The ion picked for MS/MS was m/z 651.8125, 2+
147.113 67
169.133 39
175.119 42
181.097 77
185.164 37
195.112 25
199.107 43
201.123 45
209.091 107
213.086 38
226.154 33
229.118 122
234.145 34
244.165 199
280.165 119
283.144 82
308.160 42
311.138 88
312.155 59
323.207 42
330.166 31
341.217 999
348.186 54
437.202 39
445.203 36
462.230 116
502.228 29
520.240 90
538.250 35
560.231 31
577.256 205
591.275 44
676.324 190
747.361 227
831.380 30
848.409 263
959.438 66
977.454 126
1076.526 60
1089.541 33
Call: EPVETAVDNNSK - 99%
Modified residues: none
Precursor mass error: +0.4 ppm
Intensity explained: 50%
Bond coverage: 10 of 11
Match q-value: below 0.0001
From protein: Anamorsin (CIAPIN1, Q6FI81)
Protein positions: 97-108
Species: Homo sapiens
Measured neutral mass: 1301.610 Da
Residues whose order the peaks leave open: E1-P2
Peak assignments:
* 147.113 = y(1)
* 199.107 = a(2)
* 201.123 = VE-CO internal
* 209.091 = b(2)-H2O
* 229.118 = VE internal
* 234.145 = y(2)
* 308.160 = b(3)-H2O
* 312.155 = VET-H2O internal
* 330.166 = VET internal
* 348.186 = y(3)
* 437.202 = b(4)-H2O
* 445.203 = y(4)-NH3
* 462.230 = y(4)
* 538.250 = b(5)-H2O
* 560.231 = y(5)-NH3
* 577.256 = y(5)
* 676.324 = y(6)
* 747.361 = y(7)
* 831.380 = y(8)-NH3
* 848.409 = y(8)
* 959.438 = y(9)-H2O
* 977.454 = y(9)
* 1076.526 = y(10)

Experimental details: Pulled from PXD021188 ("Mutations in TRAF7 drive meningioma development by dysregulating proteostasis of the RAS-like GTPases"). The biological material was derived from Homo sapiens. Conditions of this sample: material: primary meningeal cells; extract: tryptic digest, total proteome. Proteins were subjected to digestion with trypsin. The data come from Q Exactive HF.